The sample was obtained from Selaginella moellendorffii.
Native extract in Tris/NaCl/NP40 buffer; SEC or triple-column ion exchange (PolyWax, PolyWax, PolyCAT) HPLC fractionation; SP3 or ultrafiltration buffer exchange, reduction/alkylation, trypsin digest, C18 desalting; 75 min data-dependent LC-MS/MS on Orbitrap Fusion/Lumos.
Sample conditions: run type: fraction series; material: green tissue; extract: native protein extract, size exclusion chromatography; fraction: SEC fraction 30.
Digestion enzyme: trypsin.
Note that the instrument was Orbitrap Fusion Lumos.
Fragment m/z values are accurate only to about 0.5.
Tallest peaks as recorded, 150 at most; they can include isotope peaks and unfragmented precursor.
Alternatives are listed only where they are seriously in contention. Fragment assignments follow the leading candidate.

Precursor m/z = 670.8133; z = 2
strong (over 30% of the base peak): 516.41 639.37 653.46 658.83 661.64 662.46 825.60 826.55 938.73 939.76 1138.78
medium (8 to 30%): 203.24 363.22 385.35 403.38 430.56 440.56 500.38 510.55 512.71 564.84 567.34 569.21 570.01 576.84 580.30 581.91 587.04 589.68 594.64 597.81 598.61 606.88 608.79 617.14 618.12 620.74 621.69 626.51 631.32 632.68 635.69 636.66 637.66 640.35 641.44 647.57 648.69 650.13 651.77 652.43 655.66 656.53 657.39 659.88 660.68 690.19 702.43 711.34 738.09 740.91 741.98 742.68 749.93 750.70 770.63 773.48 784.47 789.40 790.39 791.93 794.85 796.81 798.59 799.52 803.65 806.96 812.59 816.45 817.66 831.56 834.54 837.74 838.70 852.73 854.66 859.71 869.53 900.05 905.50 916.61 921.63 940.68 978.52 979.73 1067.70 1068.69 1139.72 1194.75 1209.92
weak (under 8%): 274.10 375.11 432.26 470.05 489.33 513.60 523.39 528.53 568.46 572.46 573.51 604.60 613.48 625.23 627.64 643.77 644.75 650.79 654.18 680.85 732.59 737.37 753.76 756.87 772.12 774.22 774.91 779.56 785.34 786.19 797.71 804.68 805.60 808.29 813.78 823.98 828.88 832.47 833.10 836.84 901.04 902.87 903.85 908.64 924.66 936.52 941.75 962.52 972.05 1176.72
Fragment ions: 203.24 [b2], 363.22 [y3], 385.35 [b4-18], 403.38 [b4], 510.55 [y4], 516.41 [b5], 639.37 [y5], 640.35 [y5+i], 661.64 [prec-18^2], 702.43 [b6], 825.60 [y6], 826.55 [y6+i], 831.56 [b7], 938.73 [y7], 939.76 [y7+i], 978.52 [b8], 1067.70 [y8], 1068.69 [y8+i], 1138.78 [y9], 1139.72 [y9+i], 1176.72 [b10-18], 1194.75 [b10], 1209.92 [y10]
Proposed peptides:
* MAAELWEFSEK, 99%
Modifications: none | Molecular formula: C61H89N13O19S | Calculated monoisotopic mass: 1339.6118 Da | Explained intensity: 32% | Bond coverage: 9 of 10 | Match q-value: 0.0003 | Neutral mass: 1339.612 Da